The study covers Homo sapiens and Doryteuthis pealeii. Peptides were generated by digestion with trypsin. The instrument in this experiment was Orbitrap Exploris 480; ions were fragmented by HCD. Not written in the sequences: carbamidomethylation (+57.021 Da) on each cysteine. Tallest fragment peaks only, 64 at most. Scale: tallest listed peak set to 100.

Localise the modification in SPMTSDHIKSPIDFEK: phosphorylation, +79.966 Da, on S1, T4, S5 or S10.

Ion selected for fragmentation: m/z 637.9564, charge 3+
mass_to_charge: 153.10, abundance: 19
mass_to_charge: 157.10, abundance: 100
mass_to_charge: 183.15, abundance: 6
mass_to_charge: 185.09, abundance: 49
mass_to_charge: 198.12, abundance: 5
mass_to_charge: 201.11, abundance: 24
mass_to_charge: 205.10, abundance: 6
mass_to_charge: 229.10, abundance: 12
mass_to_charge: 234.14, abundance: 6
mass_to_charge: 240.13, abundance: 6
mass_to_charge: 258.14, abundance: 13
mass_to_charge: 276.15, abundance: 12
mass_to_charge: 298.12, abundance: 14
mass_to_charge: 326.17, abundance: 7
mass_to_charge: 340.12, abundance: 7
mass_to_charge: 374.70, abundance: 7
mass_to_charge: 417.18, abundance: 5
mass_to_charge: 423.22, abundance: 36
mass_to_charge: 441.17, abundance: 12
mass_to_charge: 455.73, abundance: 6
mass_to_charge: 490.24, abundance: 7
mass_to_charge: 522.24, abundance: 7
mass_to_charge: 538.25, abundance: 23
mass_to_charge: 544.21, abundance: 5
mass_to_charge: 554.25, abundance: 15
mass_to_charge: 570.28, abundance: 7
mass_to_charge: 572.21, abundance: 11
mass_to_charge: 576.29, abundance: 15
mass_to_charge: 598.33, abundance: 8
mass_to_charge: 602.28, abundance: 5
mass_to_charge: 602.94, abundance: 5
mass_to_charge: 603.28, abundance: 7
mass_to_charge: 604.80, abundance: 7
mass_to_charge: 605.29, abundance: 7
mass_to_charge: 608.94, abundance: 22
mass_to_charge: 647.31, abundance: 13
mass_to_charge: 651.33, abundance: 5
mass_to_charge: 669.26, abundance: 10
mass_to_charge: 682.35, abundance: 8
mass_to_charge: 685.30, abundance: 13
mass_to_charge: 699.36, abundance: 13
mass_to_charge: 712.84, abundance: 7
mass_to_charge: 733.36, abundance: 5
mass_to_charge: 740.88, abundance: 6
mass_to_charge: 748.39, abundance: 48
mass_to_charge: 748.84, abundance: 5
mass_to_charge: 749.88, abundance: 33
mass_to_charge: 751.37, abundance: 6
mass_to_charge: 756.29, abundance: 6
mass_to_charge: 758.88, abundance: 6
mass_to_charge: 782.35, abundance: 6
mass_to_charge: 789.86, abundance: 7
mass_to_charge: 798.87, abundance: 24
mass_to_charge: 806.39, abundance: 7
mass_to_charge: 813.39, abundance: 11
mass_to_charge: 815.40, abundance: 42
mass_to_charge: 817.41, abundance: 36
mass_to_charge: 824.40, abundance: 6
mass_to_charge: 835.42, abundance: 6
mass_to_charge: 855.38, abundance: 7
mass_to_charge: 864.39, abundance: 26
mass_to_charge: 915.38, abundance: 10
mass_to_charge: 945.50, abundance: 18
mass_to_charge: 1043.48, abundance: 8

S10 bears the modification, and the peptide is SPMTSDHIKS[Phospho]PIDFEK. Supporting ion data: y10++ at 647.31, y7 at 915.38 and y8 at 1043.48. Fit: S10, not S5. Localization to S10 is in line with y10++ at 647.31, y7 at 915.38 and y8 at 1043.48; localization to T4 is not. Compatible with b2 at 185.09, y13++ at 798.87 and y14++ at 864.39: S10. Not compatible: S1.

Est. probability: 99%
Fragment ions:
- a2, 157.10
- b2, 185.09
- y6, 748.39
- y14-H3PO4++, 815.40
- y7-H3PO4, 817.41
- y3, 423.22
- y13-H3PO4++, 749.88
- y14++, 864.39
- y13++, 798.87
- internal-PM-CO, 201.11
- y4, 538.25
- y15+++, 608.94
- y8-H3PO4, 945.50
- b3-H2O, 298.12
- y2-H2O, 258.14
- y12-H3PO4++, 699.36
- y10++, 647.31
- y2, 276.15
- internal-PM, 229.10
- internal-TSDH, 441.17
- y7, 915.38
- internal-PMTSDH, 669.26
- y10-H3PO4++, 598.33
- y8, 1043.48
- internal-SDH, 340.12
- parent-H3PO4+++, 605.29
- y6++, 374.70
- b9-H2O++, 490.24
- y8++, 522.24
- y5++, 326.17
- y13-H2O++, 789.86
- y14-H2O++, 855.38
- b7, 756.29
- internal-PIDFE, 602.28
- y5, 651.33
- b4, 417.18